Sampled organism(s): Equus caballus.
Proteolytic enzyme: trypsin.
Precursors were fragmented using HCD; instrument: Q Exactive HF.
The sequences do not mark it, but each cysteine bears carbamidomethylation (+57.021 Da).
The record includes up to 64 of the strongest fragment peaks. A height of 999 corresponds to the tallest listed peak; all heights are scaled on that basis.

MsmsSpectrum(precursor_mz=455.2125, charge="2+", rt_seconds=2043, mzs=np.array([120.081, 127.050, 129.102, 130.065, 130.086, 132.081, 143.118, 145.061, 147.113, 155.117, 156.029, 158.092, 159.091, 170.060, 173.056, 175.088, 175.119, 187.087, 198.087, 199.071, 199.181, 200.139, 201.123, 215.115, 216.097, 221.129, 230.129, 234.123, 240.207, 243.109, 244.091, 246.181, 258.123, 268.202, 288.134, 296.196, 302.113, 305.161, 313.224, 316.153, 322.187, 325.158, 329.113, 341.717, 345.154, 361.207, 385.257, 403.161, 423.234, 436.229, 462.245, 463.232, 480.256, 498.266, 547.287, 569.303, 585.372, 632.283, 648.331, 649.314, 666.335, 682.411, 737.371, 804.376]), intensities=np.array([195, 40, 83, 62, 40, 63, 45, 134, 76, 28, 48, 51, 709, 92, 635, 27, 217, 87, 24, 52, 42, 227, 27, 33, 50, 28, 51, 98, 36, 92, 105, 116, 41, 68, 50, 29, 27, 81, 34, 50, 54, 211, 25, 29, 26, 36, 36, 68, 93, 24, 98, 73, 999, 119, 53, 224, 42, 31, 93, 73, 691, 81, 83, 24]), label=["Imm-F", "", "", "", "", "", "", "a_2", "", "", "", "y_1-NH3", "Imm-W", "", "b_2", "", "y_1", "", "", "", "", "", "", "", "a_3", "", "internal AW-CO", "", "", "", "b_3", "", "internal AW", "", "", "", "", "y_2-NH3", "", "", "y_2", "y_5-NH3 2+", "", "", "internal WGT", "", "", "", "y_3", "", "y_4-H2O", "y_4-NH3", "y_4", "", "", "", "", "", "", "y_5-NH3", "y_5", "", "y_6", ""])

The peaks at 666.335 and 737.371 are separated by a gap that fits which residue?
The interval measures 71.036 and matches alanine (A), residue mass 71.037.

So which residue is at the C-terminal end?
R, that is, arginine.

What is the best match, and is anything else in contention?
DGAWGTFR
Certainty: 0.99

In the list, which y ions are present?
y1, y2, y3, y4, y5 and y6.

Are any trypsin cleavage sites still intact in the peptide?
It has none.